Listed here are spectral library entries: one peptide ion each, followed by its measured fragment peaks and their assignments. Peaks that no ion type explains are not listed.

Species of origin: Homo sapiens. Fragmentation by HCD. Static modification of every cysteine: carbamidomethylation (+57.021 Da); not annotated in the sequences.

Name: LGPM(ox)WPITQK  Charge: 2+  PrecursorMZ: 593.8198
129.1026[35%] = y(1)-H2O
130.0867[31%] = y(1)-NH3
147.1132[32%] = y(1)
159.0923[13%] = imm W
171.1136[9%] = b(2)
197.1290[10%] = int. IT-H2O
215.1394[14%] = int. IT
230.1143[9%] = int. TQ
245.0960[35%] = int. PM(ox)
258.1455[14%] = y(2)-NH3
275.1707[12%] = y(2)
302.1169[12%] = int. GPM(ox)
376.2199[36%] = y(3)
431.1730[12%] = int. PM(ox)W
476.7667[22%] = y(8)-CH4SO^2+
488.1960[10%] = int. GPM(ox)W
505.2781[10%] = y(9)-CH4SO^2+
508.7665[100%] = y(8)^2+
537.2789[31%] = y(9)^2+
586.3576[85%] = y(5)
772.4373[61%] = y(6)
855.4750[9%] = y(7)-CH4SO
919.4736[15%] = y(7)
1073.5524[10%] = y(9)
Assignment confidence: very high, 99%

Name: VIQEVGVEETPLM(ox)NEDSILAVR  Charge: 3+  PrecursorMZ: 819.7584
175.1191[23%] = y(1)
185.1653[22%] = a(2)
199.1080[18%] = int. TP
213.1600[16%] = b(2)
258.1089[20%] = int. QE
274.1877[15%] = y(2)
341.2188[16%] = b(3)
345.2254[30%] = y(3)
357.1774[15%] = int. QEV
458.3091[29%] = y(4)
470.2645[31%] = b(4)
569.3326[20%] = b(5)
626.3522[17%] = b(6)
655.3591[11%] = y(12)-CH4SO^2+
658.4273[23%] = y(6)
687.3594[100%] = y(12)^2+
725.4183[20%] = b(7)
737.8840[16%] = y(13)^2+
738.3812[19%] = y(13)^2+ M+1
773.4556[47%] = y(7)
854.4621[13%] = b(8)
902.4926[12%] = y(8)
1016.5429[39%] = y(9)
1163.5765[26%] = y(10)
1373.7146[33%] = y(12)
Assignment confidence: very high, 99%

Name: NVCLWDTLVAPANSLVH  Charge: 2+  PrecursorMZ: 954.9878
110.0713[14%] = imm H
133.0430[28%] = imm C(cam)
156.0769[28%] = y(1)
159.0915[9%] = imm W
186.1237[28%] = a(2)
201.1242[8%] = int. SL
214.1183[34%] = b(2)
246.1270[24%] = int. CL-CO
255.1452[12%] = y(2)
274.1221[10%] = int. CL
283.1398[32%] = int. PAN
374.1492[58%] = b(3)
455.2669[9%] = y(4)
483.2567[13%] = int. PANSL
582.3251[10%] = int. PANSLV
737.3949[100%] = y(7)
808.4328[74%] = y(8)
907.4950[35%] = y(9)
1002.4677[10%] = b(8)
1121.6198[10%] = y(11)
1122.6278[11%] = y(11) M+1
1422.7252[13%] = y(13)
Assignment confidence: very high, 99%

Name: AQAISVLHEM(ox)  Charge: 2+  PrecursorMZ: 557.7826
110.0714[6%] = imm H
183.0769[43%] = b(2)-NH3
200.1034[100%] = b(2)
201.1235[29%] = int. IS
254.1138[7%] = b(3)-NH3
267.1097[8%] = int. HE
271.1404[64%] = b(3)
368.1572[8%] = y(3)-CH4SO
380.1938[6%] = int. LHE
432.1555[41%] = y(3)
437.2523[7%] = int. SVLH
513.2585[7%] = y(9)-H2O^2+
545.2399[26%] = y(4)
644.3080[10%] = y(5)
667.3412[8%] = y(6)-CH4SO
731.3396[65%] = y(6)
844.4253[38%] = y(7)
851.4645[20%] = y(8)-CH4SO
897.4486[6%] = y(8)-H2O
915.4620[99%] = y(8)
Assignment confidence: very high, 99%